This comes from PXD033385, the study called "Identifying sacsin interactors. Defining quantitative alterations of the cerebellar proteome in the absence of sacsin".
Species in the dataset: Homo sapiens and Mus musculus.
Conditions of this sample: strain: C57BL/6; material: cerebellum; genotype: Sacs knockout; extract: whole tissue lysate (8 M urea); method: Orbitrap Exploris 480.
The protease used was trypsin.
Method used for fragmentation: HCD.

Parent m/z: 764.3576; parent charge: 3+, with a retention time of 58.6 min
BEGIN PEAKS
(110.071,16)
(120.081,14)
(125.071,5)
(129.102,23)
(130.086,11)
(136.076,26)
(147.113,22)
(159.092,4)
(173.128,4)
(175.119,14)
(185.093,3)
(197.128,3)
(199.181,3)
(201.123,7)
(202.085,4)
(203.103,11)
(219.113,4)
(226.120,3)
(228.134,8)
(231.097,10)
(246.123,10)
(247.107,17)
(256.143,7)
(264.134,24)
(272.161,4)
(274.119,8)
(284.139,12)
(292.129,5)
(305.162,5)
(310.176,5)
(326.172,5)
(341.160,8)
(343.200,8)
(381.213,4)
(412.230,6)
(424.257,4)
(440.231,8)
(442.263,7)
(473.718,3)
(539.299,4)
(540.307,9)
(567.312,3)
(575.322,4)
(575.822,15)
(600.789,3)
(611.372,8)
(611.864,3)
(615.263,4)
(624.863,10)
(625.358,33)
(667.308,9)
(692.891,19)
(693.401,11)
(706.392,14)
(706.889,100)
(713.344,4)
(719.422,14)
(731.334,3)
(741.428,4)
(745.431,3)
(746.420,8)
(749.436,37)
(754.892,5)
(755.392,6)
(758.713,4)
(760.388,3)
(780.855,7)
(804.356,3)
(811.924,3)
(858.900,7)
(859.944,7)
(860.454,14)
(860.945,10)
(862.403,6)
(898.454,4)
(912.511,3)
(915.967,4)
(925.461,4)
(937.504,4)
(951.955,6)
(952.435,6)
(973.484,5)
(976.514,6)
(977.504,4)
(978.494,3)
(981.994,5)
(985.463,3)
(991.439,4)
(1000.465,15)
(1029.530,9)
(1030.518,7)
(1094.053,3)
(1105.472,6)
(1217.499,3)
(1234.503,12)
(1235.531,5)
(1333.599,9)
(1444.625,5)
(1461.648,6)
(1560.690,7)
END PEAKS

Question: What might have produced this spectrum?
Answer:
1. QYPWGVVQVENENHCDFVK | very high, 99%

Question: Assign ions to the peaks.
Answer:
ion	m/z
immonium H	110.071
immonium F	120.081
y1-18	129.102
y1-17	130.086
immonium Y	136.076
y1	147.113
immonium W	159.092
y3(2+)	197.128
a2	264.134
b2-18	274.119
b2	292.129
internal PWG	341.160
internal PWGV	440.231
internal PWGVV	539.299
b5-17	615.263
y11(2+)	667.308
b6-18	713.344
y12(2+)	731.334
y13(2+)	780.855
y15(2+)	858.900
y7	862.403
y16(2+)	951.955
y8	991.439
y17(2+)	1000.465
y9	1105.472
y10-17	1217.499
y10	1234.503
y11	1333.599
y12-17	1444.625
y12	1461.648
y13	1560.690

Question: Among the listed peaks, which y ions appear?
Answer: y1, y3, y7, y8, y9, y10, y11, y12, y13, y15, y16 and y17.

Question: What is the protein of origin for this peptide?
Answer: Septin-8 (SEPTIN8, Q92599, Homo sapiens), residues 257 to 275 (not unique: other genes encoding it, 4).